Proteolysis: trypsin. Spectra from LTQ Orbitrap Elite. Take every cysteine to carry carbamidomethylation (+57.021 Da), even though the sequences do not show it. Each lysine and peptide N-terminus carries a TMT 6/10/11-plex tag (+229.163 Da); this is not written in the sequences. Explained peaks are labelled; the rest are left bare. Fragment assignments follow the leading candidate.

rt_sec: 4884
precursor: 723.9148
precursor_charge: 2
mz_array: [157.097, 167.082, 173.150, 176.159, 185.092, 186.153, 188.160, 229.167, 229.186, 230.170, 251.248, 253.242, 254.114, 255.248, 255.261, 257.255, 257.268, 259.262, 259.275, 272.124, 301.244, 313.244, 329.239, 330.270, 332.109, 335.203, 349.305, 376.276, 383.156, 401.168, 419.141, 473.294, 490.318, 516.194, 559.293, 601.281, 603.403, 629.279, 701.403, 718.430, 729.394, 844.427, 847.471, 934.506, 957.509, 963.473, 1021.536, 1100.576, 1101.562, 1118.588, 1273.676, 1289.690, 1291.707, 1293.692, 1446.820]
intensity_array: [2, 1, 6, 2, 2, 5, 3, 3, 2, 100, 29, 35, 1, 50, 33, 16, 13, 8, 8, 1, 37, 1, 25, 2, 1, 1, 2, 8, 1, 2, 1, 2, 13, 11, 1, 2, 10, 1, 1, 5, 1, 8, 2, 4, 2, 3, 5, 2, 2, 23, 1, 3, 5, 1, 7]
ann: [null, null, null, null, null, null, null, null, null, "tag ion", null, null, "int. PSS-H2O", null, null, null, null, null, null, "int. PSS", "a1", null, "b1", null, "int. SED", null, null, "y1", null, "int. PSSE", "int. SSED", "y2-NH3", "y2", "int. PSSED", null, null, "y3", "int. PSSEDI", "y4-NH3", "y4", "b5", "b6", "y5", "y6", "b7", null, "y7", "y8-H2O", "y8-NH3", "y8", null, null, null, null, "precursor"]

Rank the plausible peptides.
VPSSEDINK (99%)

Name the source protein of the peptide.
Cytochrome P450 family 27 subfamily A member 3 (A0A3Q2EI31), residues 368 to 376 (other genes whose proteins hold it: 1).

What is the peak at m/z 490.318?
Assignment for m/z 490.318: y2, i.e. the last 2 residues (NK), charge 1+.

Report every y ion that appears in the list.
y1, y2, y3, y4, y5, y6, y7 and y8.